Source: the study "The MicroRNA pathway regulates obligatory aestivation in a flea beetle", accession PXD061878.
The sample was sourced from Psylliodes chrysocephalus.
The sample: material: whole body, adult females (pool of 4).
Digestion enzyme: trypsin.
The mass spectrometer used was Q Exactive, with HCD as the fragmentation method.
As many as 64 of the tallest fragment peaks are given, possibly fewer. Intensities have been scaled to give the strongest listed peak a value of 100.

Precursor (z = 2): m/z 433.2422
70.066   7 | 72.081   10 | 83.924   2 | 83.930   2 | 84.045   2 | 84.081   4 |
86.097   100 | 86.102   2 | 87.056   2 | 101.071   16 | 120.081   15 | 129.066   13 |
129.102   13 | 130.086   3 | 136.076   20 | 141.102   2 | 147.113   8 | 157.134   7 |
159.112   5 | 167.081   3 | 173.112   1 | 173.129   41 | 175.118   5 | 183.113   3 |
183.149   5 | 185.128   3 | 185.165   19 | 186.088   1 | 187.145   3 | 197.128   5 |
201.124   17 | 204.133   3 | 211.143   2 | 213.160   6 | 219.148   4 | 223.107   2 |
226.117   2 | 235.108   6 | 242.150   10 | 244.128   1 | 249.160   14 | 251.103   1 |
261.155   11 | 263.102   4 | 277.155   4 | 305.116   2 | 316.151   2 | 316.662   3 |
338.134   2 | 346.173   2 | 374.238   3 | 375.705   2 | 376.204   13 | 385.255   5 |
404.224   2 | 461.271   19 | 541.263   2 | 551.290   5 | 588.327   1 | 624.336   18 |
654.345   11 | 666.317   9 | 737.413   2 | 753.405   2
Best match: GALYSLNK
Match confidence: 0.99
PTMs: none | Formula: C39H64N10O12 | Calculated monoisotopic mass: 864.4705 Da | Error: -0.8 ppm | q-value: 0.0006 | Source protein: SMP-30/Gluconolactonase/LRE-like region domain-containing protein (PSYICH_LOCUS5848, A0A9P0GCT3) | Location: 81-88 | Neutral mass: 864.470 Da | Order not shown by the fragments: G1-A2
What each peak is:
84.081 → imm K-17
86.097 → imm L/I
87.056 → imm N
101.071 → a2
129.066 → b2
129.102 → y1-18
130.086 → y1-17
136.076 → imm Y
147.113 → y1
157.134 → internal AL-28
173.129 → internal SL-28
183.113 → internal SL-18
185.128 → internal AL
201.124 → internal SL
223.107 → internal YS-28
242.150 → b3
244.128 → y2-17
249.160 → internal LY-28
251.103 → internal YS
261.155 → y2
277.155 → internal LY
374.238 → y3
461.271 → y4
624.336 → y5
737.413 → y6